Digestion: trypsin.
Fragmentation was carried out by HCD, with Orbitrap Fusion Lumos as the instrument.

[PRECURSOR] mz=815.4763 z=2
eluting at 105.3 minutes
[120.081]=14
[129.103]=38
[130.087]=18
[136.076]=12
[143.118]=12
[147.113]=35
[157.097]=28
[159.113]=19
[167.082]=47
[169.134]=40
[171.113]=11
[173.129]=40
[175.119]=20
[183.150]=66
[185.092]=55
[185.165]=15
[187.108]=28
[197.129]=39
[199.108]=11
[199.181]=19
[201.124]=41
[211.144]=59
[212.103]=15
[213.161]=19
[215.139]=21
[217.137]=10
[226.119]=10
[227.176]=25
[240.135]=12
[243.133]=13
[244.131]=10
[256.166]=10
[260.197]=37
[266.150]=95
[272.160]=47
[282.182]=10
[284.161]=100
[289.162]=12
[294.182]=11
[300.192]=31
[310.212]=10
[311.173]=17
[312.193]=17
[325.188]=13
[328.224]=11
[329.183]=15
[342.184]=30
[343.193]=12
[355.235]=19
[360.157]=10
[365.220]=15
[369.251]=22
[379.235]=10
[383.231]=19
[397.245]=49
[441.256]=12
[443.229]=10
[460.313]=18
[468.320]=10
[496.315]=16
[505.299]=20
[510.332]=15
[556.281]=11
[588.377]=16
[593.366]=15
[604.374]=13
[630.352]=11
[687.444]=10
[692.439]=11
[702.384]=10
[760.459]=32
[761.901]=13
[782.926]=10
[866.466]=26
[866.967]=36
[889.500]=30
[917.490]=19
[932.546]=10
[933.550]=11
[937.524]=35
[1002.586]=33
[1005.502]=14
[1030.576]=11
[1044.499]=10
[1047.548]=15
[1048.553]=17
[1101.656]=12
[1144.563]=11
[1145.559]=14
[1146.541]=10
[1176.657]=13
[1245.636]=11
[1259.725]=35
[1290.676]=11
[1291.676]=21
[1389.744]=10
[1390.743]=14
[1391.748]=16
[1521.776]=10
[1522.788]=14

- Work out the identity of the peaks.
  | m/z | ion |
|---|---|
| 147.113 | y1+ +K |
| 505.299 | y5+ |
| 604.374 | y6+ +V |
| 760.459 | y8+ +GV |
| 889.500 | y9+ +E |
| 1002.586 | y10+ +L |
| 1101.656 | y11+ +V |
| 1259.725 | y13+ +GT |
| 201.124 | b2+ +SI |
| 272.160 | b3+ +A |
| 129.103 | y1-H2O+ |
| 130.087 | y1-NH3+ |
| 173.129 | a2+ |

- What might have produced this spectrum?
  SIAVGTVLEGVVSGITK (secure)

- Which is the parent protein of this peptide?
  RNA binding S1 (Moth_0092, Q2RMA8), residues 2 to 18.

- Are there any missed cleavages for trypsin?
  Zero.